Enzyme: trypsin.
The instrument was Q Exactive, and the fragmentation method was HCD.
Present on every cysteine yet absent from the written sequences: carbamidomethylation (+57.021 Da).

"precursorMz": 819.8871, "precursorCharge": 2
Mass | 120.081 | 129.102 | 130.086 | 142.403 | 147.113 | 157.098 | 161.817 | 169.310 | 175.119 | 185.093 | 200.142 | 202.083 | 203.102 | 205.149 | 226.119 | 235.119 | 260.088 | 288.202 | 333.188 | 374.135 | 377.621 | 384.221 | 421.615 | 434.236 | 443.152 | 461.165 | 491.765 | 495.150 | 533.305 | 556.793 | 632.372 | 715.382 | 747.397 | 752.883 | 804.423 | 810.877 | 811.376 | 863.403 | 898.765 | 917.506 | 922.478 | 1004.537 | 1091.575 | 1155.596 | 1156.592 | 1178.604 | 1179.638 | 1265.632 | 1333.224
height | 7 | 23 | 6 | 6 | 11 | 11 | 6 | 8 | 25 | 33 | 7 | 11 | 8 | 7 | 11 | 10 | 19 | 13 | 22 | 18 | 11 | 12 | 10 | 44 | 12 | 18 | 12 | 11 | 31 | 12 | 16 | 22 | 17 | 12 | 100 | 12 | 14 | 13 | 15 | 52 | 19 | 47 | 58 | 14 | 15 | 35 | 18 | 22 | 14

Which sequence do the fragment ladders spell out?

The uncharged mass of the precursor at m/z 819.8871 (2+) is 1637.760 Da.

For the y series, read from the C-terminus and start from water plus a proton (19.018):
y1 175.119: +156.101 = R
y3 333.188: +158.069 = tentatively A + S, or G + T, order unknown
y4 434.236: +101.048 = T
y5 533.305: +99.069 = V
y6 632.372: +99.067 = V
y7 747.397: +115.025 = D
y8 804.423: +57.026 = G
y9 917.506: +113.083 = L/I
y10 1004.537: +87.031 = S
y11 1091.575: +87.038 = S
y12 1178.604: +87.029 = S
y13 1265.632: +87.028 = S
From the final y ion to the whole peptide (MH+): 373.13 = an open gap

b series | from N-terminus | start H+ (1.007):
b(n) 260.088: +259.081 = tentatively C(+57.02) + V, or M + Q, order unknown
b(n) 374.135: +114.047 = N
b(n) 461.165: +87.030 = S

From these steps alone: [gap 259.081]NSSSSLGDVVT[gap 158.069]R. Leu and Ile weigh the same, so both are written L.

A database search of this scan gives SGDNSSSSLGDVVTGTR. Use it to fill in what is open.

SGD accounts for the 259.081 gap (calc. 259.080).
GT accounts for the 158.069 gap (calc. 158.069).
The peptide's calculated mass is 1637.749 Da.

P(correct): 0.99
Assignments:
804.423  y8
1091.575  y11
917.506  y9
1004.537  y10
434.236  y4
1178.604  y12
533.305  y5
175.119  y1
333.188  y3
1265.632  y13
260.088  b3
461.165  b5
374.135  b4
747.397  y7
632.372  y6
811.376  prec-NH3²⁺
810.877  prec-H2O²⁺
443.152  b5-H2O
202.083  int(NS)